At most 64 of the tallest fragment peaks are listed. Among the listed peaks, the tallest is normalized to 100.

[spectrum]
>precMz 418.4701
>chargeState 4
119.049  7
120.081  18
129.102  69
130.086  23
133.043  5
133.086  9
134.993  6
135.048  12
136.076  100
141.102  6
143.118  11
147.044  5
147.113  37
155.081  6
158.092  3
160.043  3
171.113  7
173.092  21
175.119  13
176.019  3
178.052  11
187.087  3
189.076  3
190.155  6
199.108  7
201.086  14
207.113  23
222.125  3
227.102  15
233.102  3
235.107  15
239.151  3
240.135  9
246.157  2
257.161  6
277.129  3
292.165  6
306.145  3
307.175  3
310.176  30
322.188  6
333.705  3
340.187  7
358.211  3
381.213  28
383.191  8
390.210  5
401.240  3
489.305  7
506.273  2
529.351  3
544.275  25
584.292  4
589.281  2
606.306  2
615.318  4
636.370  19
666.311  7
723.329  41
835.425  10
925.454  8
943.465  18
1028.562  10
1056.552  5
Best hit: KQTAC[Carbamidomethyl]KPEIAYAYK
Match confidence: 0.99
Elemental formula: C75H119N19O22S | Monoisotopic mass: 1669.8498 Da | Precursor mass error: +0.9 ppm | Explained intensity: 67% | Source protein: Complement C5 (C5, P01031) | Taxon: Homo sapiens | Precursor neutral mass: 1669.851 Da | Order not shown by the fragments: K1-Q2, A4-C5, K6-E8
Annotated peaks: b2-H2O++ at 120.081; y1-H2O+ at 129.102; y1-NH3+ at 130.086; immonium C(cam) at 133.043; immonium Y at 136.076; y1+ at 147.113; int TA-H2O at 155.081; int TA at 173.092; int PE-CO at 199.108; int AY-CO at 207.113; int PE at 227.102; int AY at 235.107; b2-H2O+ at 239.151; b2-NH3+ at 240.135; b2+ at 257.161; y2-H2O+ at 292.165; int AYA at 306.145; y2+ at 310.176; int PEI at 340.187; b3+ at 358.211; y3+ at 381.213; y4+ at 544.275; b5+ at 589.281; y5+ at 615.318; b8-H2O+ at 925.454; b8+ at 943.465; a9+ at 1028.562; b9+ at 1056.552

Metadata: Sampled organism(s): Homo sapiens. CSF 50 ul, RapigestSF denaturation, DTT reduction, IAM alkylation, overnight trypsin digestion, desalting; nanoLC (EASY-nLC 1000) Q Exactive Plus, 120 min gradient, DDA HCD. Conditions of this sample: material: cerebrospinal fluid. Protease used: trypsin. Fragments with a clear isotope pattern were recalculated as singly charged ions.